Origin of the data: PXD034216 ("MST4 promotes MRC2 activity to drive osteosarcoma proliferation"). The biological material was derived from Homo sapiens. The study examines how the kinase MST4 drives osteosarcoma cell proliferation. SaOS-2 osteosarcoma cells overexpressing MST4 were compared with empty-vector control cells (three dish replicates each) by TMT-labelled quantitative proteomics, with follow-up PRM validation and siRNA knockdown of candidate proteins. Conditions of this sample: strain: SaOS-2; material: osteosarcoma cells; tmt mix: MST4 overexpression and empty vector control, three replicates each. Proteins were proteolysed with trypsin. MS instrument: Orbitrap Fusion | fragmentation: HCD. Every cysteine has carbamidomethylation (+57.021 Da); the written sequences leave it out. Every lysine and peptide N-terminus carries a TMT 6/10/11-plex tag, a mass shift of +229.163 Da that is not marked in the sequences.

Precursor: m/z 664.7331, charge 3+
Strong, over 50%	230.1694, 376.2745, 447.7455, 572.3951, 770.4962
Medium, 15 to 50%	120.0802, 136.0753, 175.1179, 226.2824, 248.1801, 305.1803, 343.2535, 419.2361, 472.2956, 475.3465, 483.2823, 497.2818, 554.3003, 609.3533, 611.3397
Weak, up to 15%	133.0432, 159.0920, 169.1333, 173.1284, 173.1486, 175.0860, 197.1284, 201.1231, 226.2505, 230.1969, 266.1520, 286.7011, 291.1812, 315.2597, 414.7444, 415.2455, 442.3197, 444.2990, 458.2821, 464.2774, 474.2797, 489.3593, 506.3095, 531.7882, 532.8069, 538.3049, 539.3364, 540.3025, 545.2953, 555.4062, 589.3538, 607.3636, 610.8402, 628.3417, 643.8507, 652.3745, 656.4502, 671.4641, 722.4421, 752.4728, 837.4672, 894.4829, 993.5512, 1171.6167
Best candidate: LEHIDGVNLTVPVK
Confidence in the match: 99%
Mods: only the fixed ones; Molecular formula: C85[13C]8H156N20[15N]2O25; Monoisotopic mass: 1991.1821 Da; Precursor mass error: -2.3 ppm; Matched intensity: 56%; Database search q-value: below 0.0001; Species: Homo sapiens; Residues the ladder does not order: none
Fragment assignments: 169.1333 -> VP-CO internal, 173.1284 -> TV-CO internal, 197.1284 -> VP internal, 201.1231 -> TV internal, 230.1694 -> intact tag, 286.7011 -> y3++, 305.1803 -> b3++, 315.2597 -> a1, 343.2535 -> b1, 376.2745 -> y1, 419.2361 -> b5++, 444.2990 -> a2, 447.7455 -> b6++, 472.2956 -> b2, 475.3465 -> y2, 497.2818 -> b7++, 545.2953 -> b8-H2O++, 554.3003 -> b8++, 572.3951 -> y3, 609.3533 -> b3, 610.8402 -> b9++, 671.4641 -> y4, 722.4421 -> b4, 837.4672 -> b5, 894.4829 -> b6, 993.5512 -> b7